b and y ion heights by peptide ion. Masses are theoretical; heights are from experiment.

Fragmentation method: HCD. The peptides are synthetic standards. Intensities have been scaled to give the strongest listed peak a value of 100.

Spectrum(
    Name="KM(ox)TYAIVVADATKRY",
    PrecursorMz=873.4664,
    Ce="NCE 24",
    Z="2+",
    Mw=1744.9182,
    ions=[
    (276.138,26,"b2"),
    (611.286,100,"b5"),
    (638.362,45,"y5"),
    (724.370,33,"b6"),
    (735.901,21,"y13++"),
    (753.389,19,"y6"),
    (782.929,17,"b14++"),
    (809.419,77,"y14++"),
    (824.426,50,"y7"),
    (922.507,17,"b8"),
    (923.495,53,"y8"),
    (1022.563,79,"y9"),
    (1108.571,19,"b10"),
    (1135.647,54,"y10"),
    (1206.684,61,"y11"),
    (1369.747,26,"y12"),
    (1470.795,42,"y13")
]
)

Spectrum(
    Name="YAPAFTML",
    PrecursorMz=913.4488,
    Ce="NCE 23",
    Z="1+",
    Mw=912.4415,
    ions=[
    (235.108,1,"b2"),
    (263.142,1,"y2"),
    (332.160,2,"b3"),
    (364.190,1,"y3"),
    (403.198,7,"b4"),
    (511.258,5,"y4"),
    (550.266,22,"b5"),
    (651.314,20,"b6"),
    (679.348,100,"y6"),
    (750.385,2,"y7"),
    (782.354,20,"b7")
]
)

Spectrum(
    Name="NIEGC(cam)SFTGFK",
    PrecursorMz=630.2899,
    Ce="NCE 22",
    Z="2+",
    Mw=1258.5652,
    ions=[
    (147.113,2,"y1"),
    (228.134,42,"b2"),
    (294.181,1,"y2"),
    (351.203,4,"y3"),
    (357.177,13,"b3"),
    (414.198,1,"b4"),
    (452.250,3,"y4"),
    (516.726,2,"y9++"),
    (573.268,7,"y10++"),
    (574.229,1,"b5"),
    (599.319,2,"y5"),
    (686.351,6,"y6"),
    (846.381,6,"y7"),
    (903.403,40,"y8"),
    (909.377,1,"b8"),
    (1032.446,100,"y9"),
    (1113.467,1,"b10")
]
)

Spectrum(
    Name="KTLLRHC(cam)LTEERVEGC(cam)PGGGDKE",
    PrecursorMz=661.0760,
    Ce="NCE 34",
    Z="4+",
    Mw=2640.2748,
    ions=[
    (148.060,43,"y1"),
    (230.150,6,"b2"),
    (276.155,49,"y2"),
    (330.153,14,"y7++"),
    (391.182,10,"y3"),
    (448.204,8,"y4"),
    (455.258,4,"b7++"),
    (505.225,11,"y5"),
    (511.800,6,"b8++"),
    (562.247,10,"y6"),
    (612.419,4,"b5"),
    (626.845,5,"b10++"),
    (630.786,8,"y12++"),
    (659.299,43,"y7"),
    (661.668,16,"b16+++"),
    (695.307,18,"y13++"),
    (713.026,8,"b18+++"),
    (729.329,7,"y19+++"),
    (732.033,5,"b19+++"),
    (767.023,11,"y20+++"),
    (769.417,7,"b12++"),
    (789.383,29,"b21+++"),
    (804.718,47,"y21+++"),
    (810.352,15,"y15++"),
    (838.401,100,"y22+++"),
    (866.894,8,"y16++"),
    (876.352,6,"y9"),
    (911.983,8,"b15++"),
    (991.999,16,"b16++"),
    (1097.546,6,"b19++")
]
)

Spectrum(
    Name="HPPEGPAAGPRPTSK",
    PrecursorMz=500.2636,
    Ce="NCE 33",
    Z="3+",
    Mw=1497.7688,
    ions=[
    (147.113,17,"y1"),
    (234.145,6,"y2"),
    (235.119,57,"b2"),
    (308.148,6,"b6++"),
    (343.203,2,"y6++"),
    (343.666,3,"b7++"),
    (371.714,3,"y7++"),
    (407.233,7,"y8++"),
    (432.245,6,"y4"),
    (491.277,4,"y10++"),
    (518.236,16,"b5"),
    (519.788,23,"y11++"),
    (584.309,12,"y12++"),
    (632.836,82,"y13++"),
    (676.839,12,"b14++"),
    (681.362,100,"y14++"),
    (685.399,10,"y6"),
    (686.326,11,"b7"),
    (742.421,16,"y7"),
    (757.363,2,"b8"),
    (813.458,12,"y8"),
    (884.495,4,"y9"),
    (981.548,5,"y10"),
    (1038.569,13,"y11"),
    (1167.612,5,"y12"),
    (1264.664,3,"y13")
]
)

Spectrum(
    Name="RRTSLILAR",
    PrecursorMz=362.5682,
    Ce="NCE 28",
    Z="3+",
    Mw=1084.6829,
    ions=[
    (157.108,10,"b2++"),
    (175.119,58,"y1"),
    (180.124,6,"y3++"),
    (207.632,7,"b3++"),
    (236.666,8,"y4++"),
    (246.156,23,"y2"),
    (251.148,11,"b4++"),
    (307.690,11,"b5++"),
    (359.240,100,"y3"),
    (364.232,29,"b6++"),
    (420.774,46,"b7++"),
    (456.293,52,"b8++"),
    (465.298,34,"y8++"),
    (472.324,48,"y4"),
    (585.408,11,"y5"),
    (672.440,12,"y6"),
    (773.488,8,"y7")
]
)

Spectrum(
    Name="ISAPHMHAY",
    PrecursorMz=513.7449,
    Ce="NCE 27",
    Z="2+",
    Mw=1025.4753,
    ions=[
    (182.081,18,"y1"),
    (201.123,27,"b2"),
    (253.118,17,"y2"),
    (272.160,3,"b3"),
    (329.642,16,"y5++"),
    (378.168,76,"y6++"),
    (387.689,16,"b7++"),
    (390.177,18,"y3"),
    (413.687,48,"y7++"),
    (423.208,20,"b8++"),
    (457.203,49,"y8++"),
    (506.272,2,"b5"),
    (521.218,15,"y4"),
    (637.313,3,"b6"),
    (658.277,20,"y5"),
    (755.329,100,"y6"),
    (774.372,13,"b7"),
    (826.366,39,"y7"),
    (845.409,6,"b8"),
    (913.398,80,"y8")
]
)

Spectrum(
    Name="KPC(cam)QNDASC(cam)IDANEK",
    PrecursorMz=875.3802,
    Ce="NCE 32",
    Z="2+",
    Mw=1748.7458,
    ions=[
    (147.113,47,"y1"),
    (226.155,55,"b2"),
    (276.155,28,"y2"),
    (390.198,46,"y3"),
    (461.235,100,"y4"),
    (576.262,52,"y5"),
    (802.327,20,"b14++"),
    (811.333,67,"y14++"),
    (814.351,36,"b7"),
    (849.377,26,"y7"),
    (936.409,35,"y8"),
    (1007.446,38,"y9"),
    (1061.414,36,"b9"),
    (1174.498,45,"b10"),
    (1289.525,82,"b11"),
    (1360.562,38,"b12"),
    (1524.605,40,"y13"),
    (1621.658,22,"y14")
]
)

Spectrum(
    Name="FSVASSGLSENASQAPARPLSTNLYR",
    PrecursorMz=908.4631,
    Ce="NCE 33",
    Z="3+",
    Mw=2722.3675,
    ions=[
    (175.119,13,"y1"),
    (235.108,27,"b2"),
    (334.176,15,"b3"),
    (338.182,2,"y2"),
    (405.213,7,"b4"),
    (451.266,2,"y3"),
    (644.362,18,"y11++"),
    (679.881,10,"y12++"),
    (743.910,6,"y13++"),
    (753.389,2,"y6"),
    (787.426,18,"y14++"),
    (822.944,14,"y15++"),
    (879.966,34,"y16++"),
    (944.487,27,"y17++"),
    (963.526,10,"y8"),
    (988.003,98,"y18++"),
    (1044.545,26,"y19++"),
    (1073.056,69,"y20++"),
    (1116.572,75,"y21++"),
    (1160.088,100,"y22++"),
    (1195.607,64,"y23++"),
    (1245.141,8,"y24++"),
    (1288.657,5,"y25++")
]
)

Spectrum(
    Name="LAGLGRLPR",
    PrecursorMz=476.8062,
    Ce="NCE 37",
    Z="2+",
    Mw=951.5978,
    ions=[
    (175.119,86,"y1"),
    (185.128,95,"b2"),
    (242.150,99,"b3"),
    (271.182,8,"y4++"),
    (272.172,56,"y2"),
    (284.682,1,"b6++"),
    (299.693,12,"y5++"),
    (341.224,2,"b7++"),
    (355.234,5,"b4"),
    (356.235,13,"y6++"),
    (384.746,46,"y7++"),
    (385.256,53,"y3"),
    (389.750,1,"b8++"),
    (412.255,8,"b5"),
    (420.264,100,"y8++"),
    (541.357,5,"y4"),
    (568.357,46,"b6"),
    (598.378,17,"y5"),
    (681.441,12,"b7"),
    (711.462,3,"y6"),
    (768.484,29,"y7"),
    (778.493,12,"b8"),
    (839.521,21,"y8")
]
)

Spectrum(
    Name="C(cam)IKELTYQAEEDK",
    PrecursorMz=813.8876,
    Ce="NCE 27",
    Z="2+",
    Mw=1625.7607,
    ions=[
    (147.113,23,"y1"),
    (262.140,32,"y2"),
    (274.122,49,"b2"),
    (391.182,14,"y3"),
    (402.217,15,"b3"),
    (520.225,20,"y4"),
    (531.260,39,"b4"),
    (591.262,30,"y5"),
    (644.344,36,"b5"),
    (677.330,100,"y11++"),
    (719.321,19,"y6"),
    (745.391,18,"b6"),
    (882.384,40,"y7"),
    (908.455,11,"b7"),
    (983.432,69,"y8"),
    (1036.513,9,"b8"),
    (1096.516,74,"y9"),
    (1225.558,95,"y10"),
    (1236.593,12,"b10"),
    (1353.653,72,"y11"),
    (1365.635,13,"b11"),
    (1480.662,14,"b12")
]
)

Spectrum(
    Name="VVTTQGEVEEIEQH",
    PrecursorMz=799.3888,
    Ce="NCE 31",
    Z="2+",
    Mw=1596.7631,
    ions=[
    (156.077,92,"y1"),
    (199.144,86,"b2"),
    (284.135,20,"y2"),
    (300.192,27,"b3"),
    (401.239,5,"b4"),
    (413.178,43,"y3"),
    (526.262,30,"y4"),
    (529.298,6,"b5"),
    (599.273,11,"y10++"),
    (649.797,6,"y11++"),
    (655.305,27,"y5"),
    (700.320,6,"y12++"),
    (784.347,41,"y6"),
    (883.416,43,"y7"),
    (1012.458,14,"y8"),
    (1069.480,100,"y9"),
    (1197.538,14,"y10"),
    (1298.586,24,"y11"),
    (1314.642,10,"b12"),
    (1399.634,30,"y12")
]
)

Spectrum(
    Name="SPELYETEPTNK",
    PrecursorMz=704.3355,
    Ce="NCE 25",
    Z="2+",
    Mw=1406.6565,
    ions=[
    (147.113,6,"y1"),
    (185.092,32,"b2"),
    (261.156,8,"y2"),
    (314.135,87,"b3"),
    (345.177,1,"y6++"),
    (362.203,3,"y3"),
    (427.219,60,"b4"),
    (459.256,76,"y4"),
    (491.230,3,"y8++"),
    (547.772,1,"y9++"),
    (588.299,16,"y5"),
    (590.282,25,"b5"),
    (612.293,4,"y10++"),
    (660.820,39,"y11++"),
    (689.346,43,"y6"),
    (719.325,18,"b6"),
    (818.389,59,"y7"),
    (820.372,6,"b7"),
    (949.415,15,"b8"),
    (981.452,100,"y8"),
    (1046.468,1,"b9"),
    (1094.536,33,"y9"),
    (1147.515,2,"b10"),
    (1223.579,18,"y10"),
    (1261.558,1,"b11"),
    (1320.632,1,"y11")
]
)

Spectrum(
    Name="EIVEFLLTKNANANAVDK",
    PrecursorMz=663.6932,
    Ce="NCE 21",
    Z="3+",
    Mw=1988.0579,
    ions=[
    (147.113,3,"y1"),
    (243.134,31,"b2"),
    (262.140,4,"y2"),
    (342.202,10,"b3"),
    (366.188,3,"y7++"),
    (401.706,2,"y8++"),
    (432.245,2,"y4"),
    (458.728,1,"y9++"),
    (471.245,5,"b4"),
    (522.775,13,"y10++"),
    (546.288,7,"y5"),
    (573.299,41,"y11++"),
    (594.337,6,"b10++"),
    (617.325,12,"y6"),
    (618.313,9,"b5"),
    (629.841,67,"y12++"),
    (686.383,60,"y13++"),
    (686.877,42,"b12++"),
    (731.368,24,"y7"),
    (759.917,80,"y14++"),
    (802.405,9,"y8"),
    (824.439,71,"y15++"),
    (844.482,3,"b7"),
    (873.973,100,"y16++"),
    (916.448,14,"y9"),
    (945.529,2,"b8")
]
)